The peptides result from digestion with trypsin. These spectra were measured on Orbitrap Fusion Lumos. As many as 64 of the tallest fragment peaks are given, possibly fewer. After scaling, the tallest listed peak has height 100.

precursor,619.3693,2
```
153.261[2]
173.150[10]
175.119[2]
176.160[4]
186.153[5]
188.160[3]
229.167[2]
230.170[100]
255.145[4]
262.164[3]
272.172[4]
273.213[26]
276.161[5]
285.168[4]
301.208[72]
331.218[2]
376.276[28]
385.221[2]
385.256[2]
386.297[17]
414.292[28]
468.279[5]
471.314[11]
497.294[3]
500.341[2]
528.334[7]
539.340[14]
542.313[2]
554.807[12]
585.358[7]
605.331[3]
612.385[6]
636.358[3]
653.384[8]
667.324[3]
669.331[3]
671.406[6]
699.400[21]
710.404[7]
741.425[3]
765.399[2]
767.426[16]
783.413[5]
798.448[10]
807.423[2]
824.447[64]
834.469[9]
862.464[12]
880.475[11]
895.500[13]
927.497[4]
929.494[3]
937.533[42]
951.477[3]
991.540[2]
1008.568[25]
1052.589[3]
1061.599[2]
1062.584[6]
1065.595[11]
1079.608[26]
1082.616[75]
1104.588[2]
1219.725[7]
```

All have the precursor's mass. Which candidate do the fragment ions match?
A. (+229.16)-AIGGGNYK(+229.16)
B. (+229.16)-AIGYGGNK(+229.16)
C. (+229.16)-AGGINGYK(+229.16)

Answer: A

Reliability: 99%
Ion assignments:
| m/z | ion |
|---|---|
| 230.170 | tag ion |
| 273.213 | a_1 |
| 301.208 | b_1 |
| 376.276 | y_1 |
| 386.297 | a_2 |
| 414.292 | b_2 |
| 471.314 | b_3 |
| 500.341 | a_4 |
| 528.334 | b_4 |
| 539.340 | y_2 |
| 585.358 | b_5 |
| 636.358 | y_3-17 |
| 653.384 | y_3 |
| 671.406 | a_6 |
| 699.400 | b_6 |
| 710.404 | y_4 |
| 767.426 | y_5 |
| 807.423 | y_6-17 |
| 824.447 | y_6 |
| 834.469 | a_7 |
| 862.464 | b_7 |
| 937.533 | y_7 |